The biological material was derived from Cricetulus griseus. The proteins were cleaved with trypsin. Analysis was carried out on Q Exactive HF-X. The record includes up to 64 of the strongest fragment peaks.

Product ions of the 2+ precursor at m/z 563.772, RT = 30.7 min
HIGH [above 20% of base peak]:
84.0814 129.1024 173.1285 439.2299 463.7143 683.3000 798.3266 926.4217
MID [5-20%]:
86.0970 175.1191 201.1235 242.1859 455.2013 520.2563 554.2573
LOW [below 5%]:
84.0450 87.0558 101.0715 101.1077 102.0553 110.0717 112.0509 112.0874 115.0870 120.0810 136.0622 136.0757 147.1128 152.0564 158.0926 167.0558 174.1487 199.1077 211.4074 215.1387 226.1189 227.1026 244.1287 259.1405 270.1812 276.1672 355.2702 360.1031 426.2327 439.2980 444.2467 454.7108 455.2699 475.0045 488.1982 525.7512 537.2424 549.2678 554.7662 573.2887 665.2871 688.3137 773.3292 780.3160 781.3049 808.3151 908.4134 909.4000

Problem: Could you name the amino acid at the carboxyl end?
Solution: Arginine, written R.

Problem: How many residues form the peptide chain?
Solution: Number of residues: 9.

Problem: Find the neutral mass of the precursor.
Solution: Multiplying (m/z − 1.00728) by 2 gives a neutral mass of 1125.529 Da.

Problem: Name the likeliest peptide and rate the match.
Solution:
* SLKDEN(+0.98)YTR: almost certain

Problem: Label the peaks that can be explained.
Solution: imm. E-H2O = 84.0450 | imm. K-NH3 = 84.0814 | imm. L/I = 86.0970 | imm. K = 101.1077 | imm. E = 102.0553 | imm. R-NH3 = 112.0874 | imm. Y = 136.0757 | y1-NH3 = 158.0926 | a2 = 173.1285 | y1 = 175.1191 | b2 = 201.1235 | int(LK) = 242.1859 | int(KD) = 244.1287 | y2-NH3 = 259.1405 | y2 = 276.1672 | int(DEN(+0.98)) = 360.1031 | b4-H2O = 426.2327 | y3 = 439.2299 | b4 = 444.2467 | y7-H2O^2+ = 454.7108 | y7-NH3^2+ = 455.2013 | y7^2+ = 463.7143 | int(KDEN(+0.98)) = 488.1982 | y8^2+ = 520.2563 | y4 = 554.2573 | prec-H2O^2+ = 554.7662 | b5 = 573.2887 | y5-H2O = 665.2871 | y5 = 683.3000 | b6 = 688.3137 | y6-H2O = 780.3160 | y6-NH3 = 781.3049 | y6 = 798.3266 | y7-H2O = 908.4134 | y7-NH3 = 909.4000 | y7 = 926.4217

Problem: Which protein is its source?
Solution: Urokinase plasminogen activator surface receptor (Plaur, A0A9J7GI35), residues 159 to 167; it is shared, with other genes numbering 2.

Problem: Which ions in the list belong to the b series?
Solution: b2, b4, b5 and b6.

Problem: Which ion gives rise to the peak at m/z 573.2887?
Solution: Ion: b5. m/z: 573.2887. Corresponds to the first 5 residues (SLKDE), charge 1+.

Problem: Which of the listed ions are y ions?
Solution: y1, y2, y3, y4, y5, y6, y7 and y8.